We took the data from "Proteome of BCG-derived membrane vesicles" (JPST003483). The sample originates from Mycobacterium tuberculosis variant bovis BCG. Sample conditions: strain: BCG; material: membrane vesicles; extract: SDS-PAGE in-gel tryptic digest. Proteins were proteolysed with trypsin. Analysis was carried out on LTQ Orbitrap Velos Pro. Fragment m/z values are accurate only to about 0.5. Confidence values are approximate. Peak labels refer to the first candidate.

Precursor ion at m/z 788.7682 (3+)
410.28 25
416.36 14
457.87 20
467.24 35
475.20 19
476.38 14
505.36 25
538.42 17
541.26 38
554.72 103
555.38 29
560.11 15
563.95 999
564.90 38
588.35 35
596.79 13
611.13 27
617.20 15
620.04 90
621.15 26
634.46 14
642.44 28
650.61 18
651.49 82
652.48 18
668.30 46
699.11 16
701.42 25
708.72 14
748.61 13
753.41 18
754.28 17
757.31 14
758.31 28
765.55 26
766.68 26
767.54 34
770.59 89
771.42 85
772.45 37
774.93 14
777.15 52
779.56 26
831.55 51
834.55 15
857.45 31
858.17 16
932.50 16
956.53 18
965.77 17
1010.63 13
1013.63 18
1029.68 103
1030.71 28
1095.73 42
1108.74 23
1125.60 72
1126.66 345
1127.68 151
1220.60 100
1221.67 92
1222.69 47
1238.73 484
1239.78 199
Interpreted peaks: 831.55 is y7; 1029.68 is y9 +PT; 1126.66 is y10 +P; 857.45 is y16²⁺; 467.24 is b4; 651.49 is b6 +AL; 765.55 is b7 +N; 1125.60 is b11; 1238.73 is b12 +L; 620.04 is b12²⁺; 668.30 is b13²⁺ +P; 767.54 is b15²⁺ +PT; 1095.73 is b21²⁺; 1108.74 is y10-H2O; 1220.60 is b12-H2O; 652.48 is b6 13C; 1030.71 is y9 13C; 1127.68 is y10 13C; 1221.67 is b12-H2O 13C
Shortlist:
1) PQIQALNSGTDLPPTPISVIFR [0.99]
Theoretical neutral mass: 2363.2849 Da; Mass error: -0.9 ppm; Explained intensity: 44%; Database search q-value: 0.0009; From protein: Phosphate-binding protein PstS 2 (pstS2, P9WGT9); Neutral mass: 2363.283 Da; Cleavage: one end was not made by the enzyme; Order not shown by the fragments: P1-Q4, A5-L6, S8-D11, P14-T15, P16-F21